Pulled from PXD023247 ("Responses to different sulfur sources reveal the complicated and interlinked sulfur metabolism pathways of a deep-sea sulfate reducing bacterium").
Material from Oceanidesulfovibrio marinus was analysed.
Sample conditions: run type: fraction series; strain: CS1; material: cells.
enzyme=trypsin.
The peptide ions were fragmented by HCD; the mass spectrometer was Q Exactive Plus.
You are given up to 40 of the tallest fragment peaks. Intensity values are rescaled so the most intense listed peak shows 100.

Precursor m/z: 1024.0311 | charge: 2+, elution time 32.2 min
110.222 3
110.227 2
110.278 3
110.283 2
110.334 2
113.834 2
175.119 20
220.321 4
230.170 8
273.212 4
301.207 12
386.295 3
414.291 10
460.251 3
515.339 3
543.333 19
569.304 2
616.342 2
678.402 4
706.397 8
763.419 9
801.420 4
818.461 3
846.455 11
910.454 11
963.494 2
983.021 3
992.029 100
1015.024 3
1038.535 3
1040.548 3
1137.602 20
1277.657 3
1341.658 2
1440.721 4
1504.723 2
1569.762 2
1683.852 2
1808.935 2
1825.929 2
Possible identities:
1) [+229.1629]-ALEYGM[+15.9949]PPAAGQGVGIDR - 0.99
Modified residues: a TMT 6/10/11-plex tag on the N-terminus and oxidation on M6
Theoretical neutral mass: 2046.0407 Da
Explained intensity: 90%
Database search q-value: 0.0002
Protein: Lysine--tRNA ligase (lysS, A0ABX6NL36)
Residues: 460-477
Species: Oceanidesulfovibrio marinus
Neutral mass: 2046.048 Da
Ion assignments: y1 (175.119); whole tag (230.170); a1 (273.212); b1 (301.207); a2 (386.295); b2 (414.291); y4 (460.251); a3 (515.339); b3 (543.333); y12^2 (569.304); y6 (616.342); a4 (678.402); b4 (706.397); b5 (763.419); y8 (801.420); b6-64 (846.455); b6 (910.454); precursor-64^2 (992.029); precursor-18^2 (1015.024); y11 (1040.548); y12 (1137.602); y14-64 (1277.657); y14 (1341.658); y15-64 (1440.721); y15 (1504.723); y16-64 (1569.762); b17-64 (1808.935)